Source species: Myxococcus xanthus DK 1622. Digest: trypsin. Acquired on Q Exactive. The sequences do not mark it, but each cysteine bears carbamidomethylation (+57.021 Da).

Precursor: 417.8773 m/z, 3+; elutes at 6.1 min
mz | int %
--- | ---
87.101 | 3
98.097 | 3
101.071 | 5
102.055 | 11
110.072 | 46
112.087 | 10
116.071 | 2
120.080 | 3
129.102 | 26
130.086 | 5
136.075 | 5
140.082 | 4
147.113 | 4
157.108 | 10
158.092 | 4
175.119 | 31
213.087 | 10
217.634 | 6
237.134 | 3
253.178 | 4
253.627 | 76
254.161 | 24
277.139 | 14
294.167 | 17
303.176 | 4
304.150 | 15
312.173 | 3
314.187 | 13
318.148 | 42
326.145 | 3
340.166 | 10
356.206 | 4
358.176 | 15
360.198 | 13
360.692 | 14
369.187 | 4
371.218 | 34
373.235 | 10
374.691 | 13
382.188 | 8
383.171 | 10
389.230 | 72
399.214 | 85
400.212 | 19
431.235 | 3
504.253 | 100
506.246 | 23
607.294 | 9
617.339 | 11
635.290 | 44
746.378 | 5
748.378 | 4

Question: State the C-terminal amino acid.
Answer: Arginine (R)

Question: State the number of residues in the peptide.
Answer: The peptide has 11 residues.

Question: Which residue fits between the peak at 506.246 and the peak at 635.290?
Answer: The difference is 129.044, which corresponds to glutamate (E), residue mass 129.043.

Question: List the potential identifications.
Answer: HRPN(+0.98)ELSGGQR
Estimated probability: 98%

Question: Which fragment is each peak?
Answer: 175.12 [y1], 303.18 [y2], 360.20 [y3], 504.25 [y5], 617.34 [y6], 746.38 [y7], 294.17 [b2], 506.25 [b4], 253.63 [b4 2+], 635.29 [b5], 318.15 [b5 2+], 748.38 [b6], 374.69 [b6 2+], 157.11 [y1-H2O], 158.09 [y1-NH3], 277.14 [b2-NH3], 607.29 [a5], 213.09 [int PN(+0.98)], 254.16 [int RP], 369.19 [int RPN(+0.98)], 101.07 [imm(Q)], 102.06 [imm(E)], 110.07 [imm(H)], 112.09 [imm(R-NH3)]

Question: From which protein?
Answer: ABC transporter, ATP-binding protein (MXAN_4174, Q1D4S4), residues 146 to 156; number of other genes with the same peptide: 2.